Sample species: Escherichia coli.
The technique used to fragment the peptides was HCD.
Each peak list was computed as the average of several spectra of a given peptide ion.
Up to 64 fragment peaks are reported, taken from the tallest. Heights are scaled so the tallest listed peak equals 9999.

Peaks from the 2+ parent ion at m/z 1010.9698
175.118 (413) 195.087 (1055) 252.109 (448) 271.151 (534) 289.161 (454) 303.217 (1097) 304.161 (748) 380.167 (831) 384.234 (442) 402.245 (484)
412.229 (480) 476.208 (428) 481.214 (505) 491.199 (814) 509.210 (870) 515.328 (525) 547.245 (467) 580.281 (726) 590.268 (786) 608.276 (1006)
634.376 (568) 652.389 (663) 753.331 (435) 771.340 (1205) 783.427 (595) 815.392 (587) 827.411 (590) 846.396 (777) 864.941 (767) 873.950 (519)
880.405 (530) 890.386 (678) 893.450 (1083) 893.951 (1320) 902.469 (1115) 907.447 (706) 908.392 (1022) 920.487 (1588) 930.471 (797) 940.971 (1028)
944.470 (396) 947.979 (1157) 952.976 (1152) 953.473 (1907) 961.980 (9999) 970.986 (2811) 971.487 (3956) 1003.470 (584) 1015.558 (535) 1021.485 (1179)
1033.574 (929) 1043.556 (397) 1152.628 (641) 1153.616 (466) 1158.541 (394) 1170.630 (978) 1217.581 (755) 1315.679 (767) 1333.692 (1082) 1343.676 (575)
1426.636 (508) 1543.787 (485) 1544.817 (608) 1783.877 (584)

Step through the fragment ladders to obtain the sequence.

With a charge of 2+, the precursor at m/z 1010.9698 amounts to 2019.925 Da as a neutral molecule.

y ladder, read from the C-terminal end, beginning with water plus a proton (19.018):
y1 175.118: +156.100 = R
y ion 289.161: +114.043 = perhaps N, or G + G
y ion 402.245: +113.084 = L/I
y ion 515.328: +113.083 = L/I
How far from the last y ion to MH+? 1505.60 = a gap, left open

b series from the N-terminal end, starting value H+ (1.007):
b2 195.087: +194.080 = maybe G + H; order not shown
b3 252.109: +57.022 = G
b4 380.167: +128.058 = Q
b5 509.210: +129.043 = E
b6 608.276: +99.066 = V
b7 771.340: +163.064 = Y
b8 908.392: +137.052 = H
b9 1021.485: +113.093 = L/I
b10 1158.541: +137.056 = H

b 1158.541 plus y 515.328 differs from the neutral mass plus two protons by 348.07 = a gap, left open

What the steps support is [194.080 Da]GQEVYHLH[348.07 Da]LL[114.043 Da]R; they leave the rest open. L is written for L/I.

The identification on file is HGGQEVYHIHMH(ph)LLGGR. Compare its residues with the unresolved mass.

194.080: HG, 194.080 by calculation
348.07: MH(ph), 348.066 by calculation
114.043: GG, 114.043 by calculation
Whole peptide: calculated 2019.925 Da, measured 2019.925.

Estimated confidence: confident
Labelled peaks: 175.12: y1 | 195.09: b2 | 252.11: b3 | 271.15: y3-H2O | 289.16: y3 | 380.17: b4 | 384.23: y4-H2O | 402.25: y4 | 481.21: a5 | 491.20: b5-H2O | 509.21: b5 | 515.33: y5 | 580.28: a6 | 590.27: b6-H2O | 608.28: b6 | 753.33: b7-H2O | 771.34: b7 | 880.41: a8 | 890.39: b8-H2O | 908.39: b8 | 961.98: precursor-H3PO4(2+) | 1003.47: b9-H2O | 1021.49: b9 | 1158.54: b10